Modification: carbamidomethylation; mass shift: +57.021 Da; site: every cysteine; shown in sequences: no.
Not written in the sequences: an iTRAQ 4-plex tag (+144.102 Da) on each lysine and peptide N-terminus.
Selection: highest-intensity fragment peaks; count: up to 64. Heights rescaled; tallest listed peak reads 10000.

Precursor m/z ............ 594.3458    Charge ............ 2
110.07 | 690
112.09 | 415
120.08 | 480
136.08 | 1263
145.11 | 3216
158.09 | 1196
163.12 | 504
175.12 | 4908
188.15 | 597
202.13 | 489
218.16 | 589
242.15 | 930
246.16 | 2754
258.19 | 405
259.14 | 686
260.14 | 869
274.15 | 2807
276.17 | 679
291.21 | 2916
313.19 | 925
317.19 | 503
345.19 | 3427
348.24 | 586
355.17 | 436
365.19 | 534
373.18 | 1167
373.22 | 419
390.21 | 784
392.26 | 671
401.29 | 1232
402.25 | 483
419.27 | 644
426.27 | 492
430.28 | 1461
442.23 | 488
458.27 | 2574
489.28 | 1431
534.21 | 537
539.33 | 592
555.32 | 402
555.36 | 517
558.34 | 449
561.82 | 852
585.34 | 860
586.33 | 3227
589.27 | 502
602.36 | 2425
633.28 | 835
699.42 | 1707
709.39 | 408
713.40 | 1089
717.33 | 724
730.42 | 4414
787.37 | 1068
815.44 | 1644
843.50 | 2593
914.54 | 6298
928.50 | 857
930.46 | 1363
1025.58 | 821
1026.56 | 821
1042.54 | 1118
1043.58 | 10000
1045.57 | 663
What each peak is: 175.12 is y1, 276.17 is y2, 390.21 is y3, 489.28 is y4, 602.36 is y5, 730.42 is y6, 843.50 is y7, 914.54 is y8, 274.15 is b1, 345.19 is b2, 458.27 is b3, 586.33 is b4, 699.42 is b5, 158.09 is y1-NH3, 259.14 is y2-NH3, 373.18 is y3-NH3, 713.40 is y6-NH3, 246.16 is a1, 317.19 is a2, 430.28 is a3, 558.34 is a4, 585.34 is p-H2O++, 242.15 is IQ internal, 313.19 is AIQ internal, 426.27 is AIQL internal, 112.09 is Imm-R-NH3, 145.11 is tag ion
Candidates:
* EAIQLVNTR (prob. 99%)
Elemental formula: C48[13C]3H90N15[15N]O16
Theoretical neutral mass: 1186.6792 Da
Error: -1.8 ppm
Bond coverage: 8 of 8
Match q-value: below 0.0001
Protein: Delta-1-pyrroline-5-carboxylate synthase (Aldh18a1, Q9Z110)
Position in protein: 531-539
Organism: Mus musculus
Precursor neutral mass: 1186.677 Da

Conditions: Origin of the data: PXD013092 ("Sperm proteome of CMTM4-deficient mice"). Origin (species): Mus musculus. Sample conditions: material: sperm; itraq mix: Cmtm4 knockout and wild type. Peptides were produced with trypsin as the protease. Mass spectrometer: Q Exactive.